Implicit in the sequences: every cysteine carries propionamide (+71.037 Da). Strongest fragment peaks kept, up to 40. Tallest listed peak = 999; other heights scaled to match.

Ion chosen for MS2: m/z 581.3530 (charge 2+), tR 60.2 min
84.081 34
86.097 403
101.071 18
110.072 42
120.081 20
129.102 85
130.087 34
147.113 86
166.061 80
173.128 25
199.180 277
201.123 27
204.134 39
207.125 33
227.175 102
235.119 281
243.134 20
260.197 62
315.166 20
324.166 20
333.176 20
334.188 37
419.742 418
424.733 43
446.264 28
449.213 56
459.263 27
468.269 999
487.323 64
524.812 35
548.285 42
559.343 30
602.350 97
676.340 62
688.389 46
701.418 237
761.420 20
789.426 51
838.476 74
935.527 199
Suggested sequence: ILPHVDVQLK
Confidence: 99%
Error: -0.3 ppm
Backbone bonds with an ion: 8 of 9
Taxon: Bos taurus
Observed mass: 1160.691 Da
Cleavage: one end was not made by the enzyme
Residues the ladder does not order: V7-Q8
Peak annotations:
84.081 34 K-NH3 immonium
86.097 403 L/I immonium
101.071 18 Q immonium
110.072 42 H immonium
120.081 20 unknown
129.102 85 y1-H2O
130.087 34 y1-NH3
147.113 86 y1
166.061 80 unknown
173.128 25 unknown
199.180 277 a2
201.123 27 unknown
204.134 39 unknown
207.125 33 internal PH-CO
227.175 102 b2
235.119 281 internal PH
243.134 20 unknown
260.197 62 y2
315.166 20 unknown
324.166 20 unknown
333.176 20 unknown
334.188 37 internal PHV
419.742 418 y7²⁺
424.733 43 unknown
446.264 28 unknown
449.213 56 internal PHVD
459.263 27 y8-H2O²⁺
468.269 999 y8²⁺
487.323 64 y4
524.812 35 y9²⁺
548.285 42 internal PHVDV
559.343 30 unknown
602.350 97 y5
676.340 62 internal PHVDVQ
688.389 46 unknown
701.418 237 y6
761.420 20 unknown
789.426 51 unknown
838.476 74 y7
935.527 199 y8

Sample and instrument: The origin of the sample is Bos taurus. Recorded for this sample: strain: German Holstein; material: kidney cortex and medulla; medium: total mixed ration, 15% crude protein. For digestion, trypsin was used. Spectra were acquired on Q Exactive HF.